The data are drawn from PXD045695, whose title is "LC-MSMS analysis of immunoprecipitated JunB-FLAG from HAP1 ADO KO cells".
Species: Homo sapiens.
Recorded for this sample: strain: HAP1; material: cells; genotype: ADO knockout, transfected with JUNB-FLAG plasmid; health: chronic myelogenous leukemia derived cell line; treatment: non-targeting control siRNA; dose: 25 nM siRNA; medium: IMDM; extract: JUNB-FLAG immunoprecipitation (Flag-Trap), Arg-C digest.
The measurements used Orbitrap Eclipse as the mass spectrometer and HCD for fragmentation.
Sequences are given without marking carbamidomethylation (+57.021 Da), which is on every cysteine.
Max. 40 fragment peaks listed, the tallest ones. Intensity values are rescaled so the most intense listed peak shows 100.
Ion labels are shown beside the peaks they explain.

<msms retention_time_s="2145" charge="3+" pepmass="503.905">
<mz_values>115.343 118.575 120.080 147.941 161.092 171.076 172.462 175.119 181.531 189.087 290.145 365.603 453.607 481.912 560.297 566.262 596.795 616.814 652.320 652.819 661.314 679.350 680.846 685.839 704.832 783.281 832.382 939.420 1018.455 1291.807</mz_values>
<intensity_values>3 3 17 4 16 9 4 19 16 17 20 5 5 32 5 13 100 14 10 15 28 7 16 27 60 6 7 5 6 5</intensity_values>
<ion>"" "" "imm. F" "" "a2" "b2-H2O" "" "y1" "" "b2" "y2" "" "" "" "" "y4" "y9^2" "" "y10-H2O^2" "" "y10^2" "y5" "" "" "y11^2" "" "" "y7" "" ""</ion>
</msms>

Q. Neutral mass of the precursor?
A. Mass (neutral) 1508.693 Da, computed as (m/z − 1.00728) × 3.

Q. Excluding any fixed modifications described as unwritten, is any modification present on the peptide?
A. No, nothing to report.

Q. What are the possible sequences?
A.
* TSEPREMLFEDR [0.99]